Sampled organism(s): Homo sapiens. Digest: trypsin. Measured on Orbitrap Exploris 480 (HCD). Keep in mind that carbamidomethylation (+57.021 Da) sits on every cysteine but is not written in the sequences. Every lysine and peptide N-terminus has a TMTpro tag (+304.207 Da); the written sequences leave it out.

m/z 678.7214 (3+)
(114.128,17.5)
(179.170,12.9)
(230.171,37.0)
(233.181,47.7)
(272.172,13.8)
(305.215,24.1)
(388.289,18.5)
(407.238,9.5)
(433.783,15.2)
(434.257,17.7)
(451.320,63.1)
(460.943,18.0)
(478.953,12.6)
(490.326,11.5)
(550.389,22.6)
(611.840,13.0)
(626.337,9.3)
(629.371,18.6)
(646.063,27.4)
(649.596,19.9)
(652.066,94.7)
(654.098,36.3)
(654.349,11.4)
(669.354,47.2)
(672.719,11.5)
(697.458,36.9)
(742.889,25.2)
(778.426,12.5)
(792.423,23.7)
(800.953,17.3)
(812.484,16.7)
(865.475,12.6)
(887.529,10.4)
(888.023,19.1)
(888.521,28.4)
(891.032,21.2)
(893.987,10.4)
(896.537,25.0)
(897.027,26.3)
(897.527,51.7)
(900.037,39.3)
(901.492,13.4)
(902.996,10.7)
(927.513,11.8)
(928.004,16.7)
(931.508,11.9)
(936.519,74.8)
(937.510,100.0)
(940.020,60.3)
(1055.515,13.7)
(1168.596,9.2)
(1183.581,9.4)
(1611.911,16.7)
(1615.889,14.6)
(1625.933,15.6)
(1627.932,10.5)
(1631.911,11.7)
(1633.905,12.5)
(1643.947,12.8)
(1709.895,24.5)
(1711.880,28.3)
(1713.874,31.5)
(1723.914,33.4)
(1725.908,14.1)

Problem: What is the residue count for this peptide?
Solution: A total of 8 residues.

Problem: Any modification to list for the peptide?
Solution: Yep: phosphorylation on Y4.

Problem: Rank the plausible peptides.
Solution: EKLY(+79.97)DFVK
Est. probability: 0.99

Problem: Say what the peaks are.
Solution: 305.215 [tag ion], 433.783 [b2++], 434.257 [b1+], 451.320 [y1+], 490.326 [b3++], 550.389 [y2+], 611.840 [b4++], 646.063 [precursor-H3PO4+++], 669.354 [b5++], 672.719 [precursor-H2O+++], 697.458 [y3+], 742.889 [b6++], 792.423 [b7++], 800.953 [y7++], 812.484 [y4+], 1055.515 [y5+], 1168.596 [y6+]

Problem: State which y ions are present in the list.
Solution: y1, y2, y3, y4, y5, y6 and y7.

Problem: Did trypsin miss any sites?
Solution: 1; cleavage was missed after K2.

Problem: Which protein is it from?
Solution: Phosphatidylinositol 3,4,5-trisphosphate 5-phosphatase 1 (INPP5D, Q92835), residues 862 to 869.

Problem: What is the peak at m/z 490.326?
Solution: m/z 490.326 is labelled b3++, which refers to the first 3 residues (EKL), charge 2+.